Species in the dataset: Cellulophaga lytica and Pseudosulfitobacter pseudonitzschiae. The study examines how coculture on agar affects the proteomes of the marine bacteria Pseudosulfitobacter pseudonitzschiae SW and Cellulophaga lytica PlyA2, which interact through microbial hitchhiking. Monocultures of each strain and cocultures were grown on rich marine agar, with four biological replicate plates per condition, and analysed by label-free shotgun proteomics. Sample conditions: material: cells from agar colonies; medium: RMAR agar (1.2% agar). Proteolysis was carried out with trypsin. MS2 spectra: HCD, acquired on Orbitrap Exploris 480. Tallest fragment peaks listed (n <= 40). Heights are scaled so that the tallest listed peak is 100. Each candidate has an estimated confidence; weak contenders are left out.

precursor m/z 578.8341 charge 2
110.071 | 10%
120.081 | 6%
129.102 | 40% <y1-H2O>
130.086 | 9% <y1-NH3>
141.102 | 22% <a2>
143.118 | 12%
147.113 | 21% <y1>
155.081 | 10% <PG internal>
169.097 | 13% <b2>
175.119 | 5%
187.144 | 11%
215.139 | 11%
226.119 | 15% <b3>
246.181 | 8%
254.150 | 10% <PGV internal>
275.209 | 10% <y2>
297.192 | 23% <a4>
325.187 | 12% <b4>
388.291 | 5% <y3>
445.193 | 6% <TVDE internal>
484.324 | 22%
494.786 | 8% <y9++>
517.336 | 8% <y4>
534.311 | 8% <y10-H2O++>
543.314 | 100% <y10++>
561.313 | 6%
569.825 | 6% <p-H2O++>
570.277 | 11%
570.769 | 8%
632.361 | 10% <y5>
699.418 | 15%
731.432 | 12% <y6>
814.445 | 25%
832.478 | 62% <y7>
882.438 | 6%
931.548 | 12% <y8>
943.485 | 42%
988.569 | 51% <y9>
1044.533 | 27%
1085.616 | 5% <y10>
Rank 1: APGVTVDEIKK
ID confidence: 99%
Competing matches: none in contention
Modifications: none; Calculated mass: 1155.6499 Da; Precursor error: +3.2 ppm; Bond coverage: 10 of 10; Species: Cellulophaga lytica; Precursor neutral mass: 1155.654 Da
Probable second peptide in the scan: ITEDSQPIVR, charge 2, m/z 579.31; its peaks: 175.119 y1, 215.139 b2, 484.324 y4, 699.418 y6, 814.445 y7, 943.485 y8, 1044.533 y9